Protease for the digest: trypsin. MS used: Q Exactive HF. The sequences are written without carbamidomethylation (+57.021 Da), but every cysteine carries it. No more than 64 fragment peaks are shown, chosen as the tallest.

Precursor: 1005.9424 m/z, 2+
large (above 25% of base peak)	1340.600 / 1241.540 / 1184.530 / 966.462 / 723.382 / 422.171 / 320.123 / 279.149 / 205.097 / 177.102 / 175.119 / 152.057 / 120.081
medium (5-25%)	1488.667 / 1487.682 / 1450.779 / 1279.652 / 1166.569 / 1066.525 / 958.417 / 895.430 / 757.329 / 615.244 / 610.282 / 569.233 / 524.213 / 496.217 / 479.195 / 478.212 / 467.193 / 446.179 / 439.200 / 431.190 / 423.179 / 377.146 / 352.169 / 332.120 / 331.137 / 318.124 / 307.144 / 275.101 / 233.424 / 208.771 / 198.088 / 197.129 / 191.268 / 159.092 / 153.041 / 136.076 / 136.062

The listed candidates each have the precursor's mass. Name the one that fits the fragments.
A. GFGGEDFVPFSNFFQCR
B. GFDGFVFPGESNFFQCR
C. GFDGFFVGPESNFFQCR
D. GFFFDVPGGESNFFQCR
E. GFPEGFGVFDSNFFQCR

GFDGFFVGPESNFFQCR (C). Totals of matched b and y ions: 4 for A, 9 for B, 11 for C, 5 for D and 5 for E.

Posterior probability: 0.99
Fragment assignments:
| m/z | ion |
|---|---|
| 175.119 | y1 |
| 610.282 | y4 |
| 958.417 | y7 |
| 1184.530 | y9 |
| 1241.540 | y10 |
| 1340.600 | y11 |
| 1487.682 | y12 |
| 205.097 | b2 |
| 320.123 | b3 |
| 377.146 | b4 |
| 524.213 | b5 |
| 318.124 | y2-NH3 |
| 446.179 | y3-NH3 |
| 177.102 | a2 |
| 496.217 | a5 |
| 352.169 | GFF internal |
| 467.193 | FDGF internal |
| 120.081 | imm(F) |